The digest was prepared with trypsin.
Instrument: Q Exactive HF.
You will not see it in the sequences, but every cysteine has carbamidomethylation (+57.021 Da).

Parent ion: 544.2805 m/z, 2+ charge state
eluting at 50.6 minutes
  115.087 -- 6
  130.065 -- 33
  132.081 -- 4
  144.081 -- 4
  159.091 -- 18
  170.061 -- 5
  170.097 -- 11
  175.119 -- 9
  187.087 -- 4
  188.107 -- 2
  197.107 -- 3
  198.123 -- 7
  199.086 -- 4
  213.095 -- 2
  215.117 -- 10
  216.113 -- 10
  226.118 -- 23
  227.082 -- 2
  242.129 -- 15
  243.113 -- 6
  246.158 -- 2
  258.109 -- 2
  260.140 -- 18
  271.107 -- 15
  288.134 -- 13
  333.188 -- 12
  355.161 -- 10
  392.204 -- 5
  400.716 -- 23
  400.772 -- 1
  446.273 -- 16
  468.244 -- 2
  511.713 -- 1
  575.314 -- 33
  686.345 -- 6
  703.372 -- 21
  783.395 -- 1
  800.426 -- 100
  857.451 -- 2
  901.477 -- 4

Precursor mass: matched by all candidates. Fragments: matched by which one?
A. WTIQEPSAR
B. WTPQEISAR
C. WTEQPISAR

Choice B, WTPQEISAR.

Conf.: confident, 99%
Peak assignments: y1 175.119; y2 246.158; y3 333.188; y4 446.273; y5 575.314; y6 703.372; y7 800.426; y7^2 400.716; y8 901.477; b2 288.134; y6-NH3 686.345; y7-NH3 783.395; y7-NH3^2 392.204; a2 260.140; int PQ-CO 198.123; int PQ 226.118; int QE 258.109; int PQE 355.161; int PQEI 468.244; imm(W) 159.091